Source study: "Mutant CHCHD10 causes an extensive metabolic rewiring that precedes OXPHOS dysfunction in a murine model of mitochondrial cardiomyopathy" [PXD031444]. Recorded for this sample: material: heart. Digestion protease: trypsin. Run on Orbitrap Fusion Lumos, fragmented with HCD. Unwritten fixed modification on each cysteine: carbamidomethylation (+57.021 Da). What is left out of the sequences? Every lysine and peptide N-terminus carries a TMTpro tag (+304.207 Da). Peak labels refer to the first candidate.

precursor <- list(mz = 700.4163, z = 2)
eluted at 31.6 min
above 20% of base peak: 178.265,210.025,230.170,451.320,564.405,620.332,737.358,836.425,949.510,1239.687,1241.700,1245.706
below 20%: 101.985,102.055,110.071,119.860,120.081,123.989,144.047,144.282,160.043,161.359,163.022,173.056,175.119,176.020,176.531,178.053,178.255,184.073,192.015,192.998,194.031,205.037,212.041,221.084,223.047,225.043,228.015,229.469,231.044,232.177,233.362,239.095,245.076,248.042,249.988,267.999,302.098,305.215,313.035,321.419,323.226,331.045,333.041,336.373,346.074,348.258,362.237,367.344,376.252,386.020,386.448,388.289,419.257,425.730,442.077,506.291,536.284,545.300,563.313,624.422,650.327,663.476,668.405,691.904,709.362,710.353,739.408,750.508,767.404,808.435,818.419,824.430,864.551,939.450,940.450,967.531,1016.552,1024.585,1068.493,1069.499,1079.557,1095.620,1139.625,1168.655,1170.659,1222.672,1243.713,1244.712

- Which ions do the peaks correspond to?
  451.32 [y1+ +K] | 564.41 [y2+ +I] | 663.48 [y3+ +V] | 750.51 [y4+ +S] | 864.55 [y5+ +N] | 1024.59 [y6+ +C] | 376.25 [b1+ +A] | 536.28 [b2+ +C] | 650.33 [b3+ +N] | 737.36 [b4+ +S] | 836.43 [b5+ +V] | 949.51 [b6+ +I] | 818.42 [b5-H2O+] | 348.26 [a1+] | 709.36 [a4+] | 808.44 [a5+] | 691.90 [precursor-NH3++] | 305.22 [cleaved tag]

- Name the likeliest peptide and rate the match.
  1) ACNSVIK (confident, 99%)